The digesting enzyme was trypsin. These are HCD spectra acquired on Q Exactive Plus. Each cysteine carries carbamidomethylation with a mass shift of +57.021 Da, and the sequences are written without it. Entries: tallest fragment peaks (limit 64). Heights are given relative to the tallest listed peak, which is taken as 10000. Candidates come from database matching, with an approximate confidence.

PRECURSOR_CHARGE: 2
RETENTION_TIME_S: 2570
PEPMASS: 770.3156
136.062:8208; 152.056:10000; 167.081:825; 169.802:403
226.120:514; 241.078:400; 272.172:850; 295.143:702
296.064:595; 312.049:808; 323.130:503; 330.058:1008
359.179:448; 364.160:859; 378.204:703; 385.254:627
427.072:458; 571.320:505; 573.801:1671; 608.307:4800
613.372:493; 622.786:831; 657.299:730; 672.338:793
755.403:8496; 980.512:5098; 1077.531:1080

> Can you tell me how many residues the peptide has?
14 amino acid residues.

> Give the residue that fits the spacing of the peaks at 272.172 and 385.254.
The gap comes to 113.082. The residue that fits is leucine or isoleucine (L/I), residue mass 113.084.

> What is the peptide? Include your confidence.
AGS(+79.97)PS(+79.97)PQPSGELPR (confidence 0.99)

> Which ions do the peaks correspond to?
272.172 → y2
295.143 → b4-H3PO4
296.064 → b3
378.204 → y7++
385.254 → y3
571.320 → y5
573.801 → y11-H3PO4++
622.786 → y11++
657.299 → y12-H3PO4++
755.403 → y7
980.512 → y9

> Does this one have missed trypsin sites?
It has none.